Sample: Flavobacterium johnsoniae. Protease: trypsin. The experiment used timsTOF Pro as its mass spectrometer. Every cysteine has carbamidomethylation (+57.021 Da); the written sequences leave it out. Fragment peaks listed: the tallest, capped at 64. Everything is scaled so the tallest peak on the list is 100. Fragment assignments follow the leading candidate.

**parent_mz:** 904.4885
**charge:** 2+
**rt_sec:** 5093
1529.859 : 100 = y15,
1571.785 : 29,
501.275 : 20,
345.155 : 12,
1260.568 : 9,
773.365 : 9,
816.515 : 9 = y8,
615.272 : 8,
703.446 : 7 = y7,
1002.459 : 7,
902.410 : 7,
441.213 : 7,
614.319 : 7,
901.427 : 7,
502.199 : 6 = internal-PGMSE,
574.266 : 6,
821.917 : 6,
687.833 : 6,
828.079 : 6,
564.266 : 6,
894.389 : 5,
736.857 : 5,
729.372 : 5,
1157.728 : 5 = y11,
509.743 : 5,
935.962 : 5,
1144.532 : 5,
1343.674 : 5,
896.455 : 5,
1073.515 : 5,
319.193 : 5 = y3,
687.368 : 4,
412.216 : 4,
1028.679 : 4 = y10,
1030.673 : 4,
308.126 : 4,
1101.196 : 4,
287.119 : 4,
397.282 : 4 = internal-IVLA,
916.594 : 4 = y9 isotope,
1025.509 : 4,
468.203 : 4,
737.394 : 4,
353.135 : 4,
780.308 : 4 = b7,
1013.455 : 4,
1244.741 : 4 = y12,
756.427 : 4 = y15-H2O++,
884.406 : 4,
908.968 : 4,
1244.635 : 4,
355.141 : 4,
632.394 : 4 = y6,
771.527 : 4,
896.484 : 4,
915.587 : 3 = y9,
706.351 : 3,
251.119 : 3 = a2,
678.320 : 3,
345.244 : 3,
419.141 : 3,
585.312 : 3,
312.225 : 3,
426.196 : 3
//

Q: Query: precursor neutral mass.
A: (m/z − 1.00728) × 2 = 1806.962 Da.

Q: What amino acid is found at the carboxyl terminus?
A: K (lysine).

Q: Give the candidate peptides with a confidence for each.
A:
  MFPGMSEIVLASILATK, secure

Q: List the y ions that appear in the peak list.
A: y3, y6, y7, y8, y9, y10, y11, y12 and y15.

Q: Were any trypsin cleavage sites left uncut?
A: Zero missed sites.